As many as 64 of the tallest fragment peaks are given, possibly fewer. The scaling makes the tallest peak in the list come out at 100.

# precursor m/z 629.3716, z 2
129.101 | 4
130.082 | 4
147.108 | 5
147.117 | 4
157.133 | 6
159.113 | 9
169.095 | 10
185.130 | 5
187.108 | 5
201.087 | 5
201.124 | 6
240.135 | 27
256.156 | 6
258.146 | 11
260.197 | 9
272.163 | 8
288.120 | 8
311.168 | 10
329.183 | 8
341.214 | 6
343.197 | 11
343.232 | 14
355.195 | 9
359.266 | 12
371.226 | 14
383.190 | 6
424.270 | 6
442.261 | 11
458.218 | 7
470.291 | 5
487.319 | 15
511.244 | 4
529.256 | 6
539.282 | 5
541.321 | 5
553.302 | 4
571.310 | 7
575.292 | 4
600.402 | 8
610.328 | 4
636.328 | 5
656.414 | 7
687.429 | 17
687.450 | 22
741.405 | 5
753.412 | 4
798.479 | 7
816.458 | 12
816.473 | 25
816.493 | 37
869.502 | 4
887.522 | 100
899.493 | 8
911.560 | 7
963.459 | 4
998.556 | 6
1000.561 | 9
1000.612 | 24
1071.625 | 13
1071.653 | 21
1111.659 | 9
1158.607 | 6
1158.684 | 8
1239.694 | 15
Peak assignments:
129.101	y_1-H2O
130.082	y_1-NH3
147.117	y_1
157.133	AL-CO internal
159.113	a_2
169.095	b_2-H2O
185.130	AL internal
187.108	b_2
201.087	AE internal
201.124	SL internal
240.135	b_3-H2O
258.146	b_3
260.197	y_2
272.163	SAL internal
288.120	AES internal
311.168	SLQ-H2O internal
329.183	SLQ internal
341.214	LQV internal
343.197	SALA internal
343.232	a_4
359.266	y_3
371.226	b_4
424.270	b_5-H2O
442.261	b_5
470.291	y_4-NH3
487.319	y_4
553.302	b_6-H2O
571.310	b_6
600.402	y_5
687.450	y_6
753.412	b_8-H2O
798.479	y_7-H2O
816.473	y_7
869.502	y_8-H2O
887.522	y_8
899.493	b_9
998.556	b_10
1000.612	y_9
1071.653	y_10
1111.659	b_11
1158.684	y_11
Peptide: VSALAESLQVIK
Confidence in the match: 0.99
Next best: -
Modifications: none
Monoisotopic mass: 1256.7340 Da
Observed mass: 1256.729 Da
Order not shown by the fragments: none

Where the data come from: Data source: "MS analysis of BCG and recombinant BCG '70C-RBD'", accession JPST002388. Experimental condition: organism: Mycobacterium bovis BCG; medium: Sauton medium; extract: SDS-PAGE gel band, in-gel trypsin digest. Peptides were generated by digestion with trypsin. Tandem mass spectra were obtained on TripleTOF 5600.